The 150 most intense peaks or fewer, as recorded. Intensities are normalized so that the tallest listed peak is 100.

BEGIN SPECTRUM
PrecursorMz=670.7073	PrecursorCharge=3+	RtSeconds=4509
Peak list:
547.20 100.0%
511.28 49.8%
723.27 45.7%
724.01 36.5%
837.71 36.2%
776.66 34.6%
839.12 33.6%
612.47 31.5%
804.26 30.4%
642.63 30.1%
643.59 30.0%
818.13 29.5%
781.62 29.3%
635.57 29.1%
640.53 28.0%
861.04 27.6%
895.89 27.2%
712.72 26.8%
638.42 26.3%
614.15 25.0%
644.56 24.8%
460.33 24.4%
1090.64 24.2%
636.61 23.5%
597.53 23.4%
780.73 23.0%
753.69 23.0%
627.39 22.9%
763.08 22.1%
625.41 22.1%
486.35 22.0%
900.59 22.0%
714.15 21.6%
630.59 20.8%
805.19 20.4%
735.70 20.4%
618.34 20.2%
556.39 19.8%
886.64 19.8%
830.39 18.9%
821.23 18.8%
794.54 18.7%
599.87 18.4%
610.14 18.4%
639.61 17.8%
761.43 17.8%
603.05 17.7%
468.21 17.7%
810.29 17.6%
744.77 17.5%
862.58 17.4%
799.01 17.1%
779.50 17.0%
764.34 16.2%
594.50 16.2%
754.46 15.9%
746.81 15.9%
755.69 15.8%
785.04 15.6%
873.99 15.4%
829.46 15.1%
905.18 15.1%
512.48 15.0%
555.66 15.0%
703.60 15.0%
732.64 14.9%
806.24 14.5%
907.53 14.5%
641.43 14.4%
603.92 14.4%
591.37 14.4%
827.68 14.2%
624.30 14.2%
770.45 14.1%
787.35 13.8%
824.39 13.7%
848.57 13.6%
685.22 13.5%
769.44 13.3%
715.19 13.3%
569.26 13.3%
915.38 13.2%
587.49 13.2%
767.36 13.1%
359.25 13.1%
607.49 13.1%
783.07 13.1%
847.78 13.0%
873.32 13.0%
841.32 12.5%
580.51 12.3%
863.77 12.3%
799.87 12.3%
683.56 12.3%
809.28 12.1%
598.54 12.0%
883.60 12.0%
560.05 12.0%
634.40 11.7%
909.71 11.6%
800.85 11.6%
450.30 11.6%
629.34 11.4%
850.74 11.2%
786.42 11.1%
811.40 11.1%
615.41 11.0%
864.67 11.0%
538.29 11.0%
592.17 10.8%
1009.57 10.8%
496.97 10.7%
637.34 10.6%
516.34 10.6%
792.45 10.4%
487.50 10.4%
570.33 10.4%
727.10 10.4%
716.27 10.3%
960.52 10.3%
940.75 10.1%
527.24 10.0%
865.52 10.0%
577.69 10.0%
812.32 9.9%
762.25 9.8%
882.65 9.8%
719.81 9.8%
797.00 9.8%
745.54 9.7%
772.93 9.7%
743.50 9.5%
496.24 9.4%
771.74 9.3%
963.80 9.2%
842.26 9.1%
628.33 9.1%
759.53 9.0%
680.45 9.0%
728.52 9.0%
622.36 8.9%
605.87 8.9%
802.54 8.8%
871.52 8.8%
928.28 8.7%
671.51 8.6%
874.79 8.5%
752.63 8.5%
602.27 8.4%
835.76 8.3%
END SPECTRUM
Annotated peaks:
ion	m/z
y_3 +IAR	359.25
y_4 +T	460.33
y_5 +S	547.20
y_7 +TL	761.43
y_8 +T	862.58
y_9 +M(+15.99)	1009.57
y_11^2 +LT	612.47
y_14^2 +TTV	763.08
b_5	486.35
b_9	900.59
y_7 isotope	762.25
y_8 isotope	863.77
Call: TTLGITTVLTM(+15.99)TTLSTIAR, 0.98
Modified residues: oxidation on M11
Chemical formula: C86H156N22O30S
Precursor error: -3.9 ppm
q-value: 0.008
Neutral mass: 2009.100 Da
Residues whose order the peaks leave open: T1-I5, T6-V8, T13-L14, I17-R19

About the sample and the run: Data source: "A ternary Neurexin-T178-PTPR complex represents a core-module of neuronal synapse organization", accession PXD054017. Species in the dataset: Mus musculus and Rattus norvegicus. Conditions of this sample: material: brain membrane fraction; treatment: affinity purification with anti-GBRA1; method: Orbitrap Elite, CID top10. The digestion used trypsin. Peptide fragmentation: CID. The fragment scans are low resolution (about ±0.5 m/z).